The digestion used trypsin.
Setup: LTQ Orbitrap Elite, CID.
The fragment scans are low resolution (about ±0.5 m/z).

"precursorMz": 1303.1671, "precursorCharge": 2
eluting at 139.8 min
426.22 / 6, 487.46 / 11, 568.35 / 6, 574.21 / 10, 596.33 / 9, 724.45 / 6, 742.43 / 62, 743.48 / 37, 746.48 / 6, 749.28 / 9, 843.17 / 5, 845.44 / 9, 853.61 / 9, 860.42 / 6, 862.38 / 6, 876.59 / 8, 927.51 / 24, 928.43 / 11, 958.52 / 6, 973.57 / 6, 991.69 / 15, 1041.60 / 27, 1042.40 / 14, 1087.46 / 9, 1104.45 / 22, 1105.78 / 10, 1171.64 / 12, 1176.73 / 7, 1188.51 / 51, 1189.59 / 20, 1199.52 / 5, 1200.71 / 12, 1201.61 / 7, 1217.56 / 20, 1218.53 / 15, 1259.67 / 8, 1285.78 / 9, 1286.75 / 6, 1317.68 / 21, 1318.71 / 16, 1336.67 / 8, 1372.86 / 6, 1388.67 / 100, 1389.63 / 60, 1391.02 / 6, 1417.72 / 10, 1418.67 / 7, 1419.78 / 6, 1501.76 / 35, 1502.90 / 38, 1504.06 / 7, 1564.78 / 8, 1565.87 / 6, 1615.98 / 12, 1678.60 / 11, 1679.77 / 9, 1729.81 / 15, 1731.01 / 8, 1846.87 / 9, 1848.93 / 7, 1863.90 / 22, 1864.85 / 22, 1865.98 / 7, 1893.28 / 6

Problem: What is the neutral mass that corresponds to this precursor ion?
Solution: 2604.320 Da, obtained as 2 × (m/z − 1.00728).

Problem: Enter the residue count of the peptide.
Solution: Length: 25 residues.

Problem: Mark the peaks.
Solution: y5 (487.46), y6 (574.21), y8 (742.43), y10 (927.51), y11 (1041.60), y12 (1188.51), y13 (1317.68), y14 (1388.67), y15 (1501.76), y17 (1729.81), b10 (1104.45), b11 (1217.56), b13 (1417.72), b14 (1564.78), b17 (1863.90), y8-H2O (724.45), y12-NH3 (1171.64), b9-H2O (973.57), b10-NH3 (1087.46), b11-H2O (1199.52), b17-NH3 (1846.87), y8 iso1 (743.48), y10 iso1 (928.43), b11 iso1 (1218.53), y13 iso1 (1318.71), y14 iso1 (1389.63), b13 iso1 (1418.67), y15 iso1 (1502.90), b14 iso1 (1565.87), b17 iso1 (1864.85)

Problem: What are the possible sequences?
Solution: IELGGENYDIIAEFNGQPASGLGIK
Estimated confidence: firm

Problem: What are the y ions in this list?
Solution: y5, y6, y8, y10, y11, y12, y13, y14, y15 and y17.

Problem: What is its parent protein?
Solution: Multidrug efflux pump subunit AcrB (acrB, P31224), residues 268 to 292.